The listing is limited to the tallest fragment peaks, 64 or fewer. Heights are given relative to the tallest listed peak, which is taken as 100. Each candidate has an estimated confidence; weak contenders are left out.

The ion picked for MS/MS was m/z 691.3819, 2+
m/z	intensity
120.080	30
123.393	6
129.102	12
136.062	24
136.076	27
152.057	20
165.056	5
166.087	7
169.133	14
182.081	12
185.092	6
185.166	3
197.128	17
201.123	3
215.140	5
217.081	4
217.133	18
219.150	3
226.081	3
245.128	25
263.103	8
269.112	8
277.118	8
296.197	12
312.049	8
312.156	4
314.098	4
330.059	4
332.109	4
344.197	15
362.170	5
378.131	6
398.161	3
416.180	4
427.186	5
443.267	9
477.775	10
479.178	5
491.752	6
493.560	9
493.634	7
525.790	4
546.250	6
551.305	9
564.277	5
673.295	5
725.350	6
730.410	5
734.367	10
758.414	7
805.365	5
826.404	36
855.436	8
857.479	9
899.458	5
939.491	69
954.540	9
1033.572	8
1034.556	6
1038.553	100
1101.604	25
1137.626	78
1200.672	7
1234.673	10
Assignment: FPVVITRSSNVY
Confidence: 99%
Also possible: none close
Modified residues: none
Elemental formula: C64H100N16O18
Error: +6.6 ppm
Bonds covered: 8 of 11
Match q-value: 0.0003
Source protein: dTDP-D-glucose 4,6-dehydratase (TGDS, O95455)
Residues: 186-197
Organism: Homo sapiens
Order not fixed by the main ion series: R7-N10
Identified fragments: 182.081 is y(1), 725.350 is y(6), 826.404 is y(7), 939.491 is y(8), 1038.553 is y(9), 1137.626 is y(10), 1234.673 is y(11), 245.128 is b(2), 344.197 is b(3), 443.267 is b(4), 1101.604 is b(10), 551.305 is b(10)++, 1200.672 is b(11), 217.133 is a(2), 169.133 is internal PV-CO, 197.128 is internal PV, 215.140 is internal IT, 296.197 is internal PVV, 120.080 is imm(F), 136.076 is imm(Y)

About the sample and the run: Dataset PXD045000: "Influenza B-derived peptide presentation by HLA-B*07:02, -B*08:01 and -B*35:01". The material is from Homo sapiens. The sample: strain: C1R.B*35:01; material: B-lymphoblastoid cells; genotype: transfected with HLA-B*35:01; treatment: uninfected; extract: HLA class I peptides immunopurified with W6/32 antibody; fraction: pool 1. Data were acquired on peptides that had not been treated with a protease. Spectra were acquired on Q Exactive.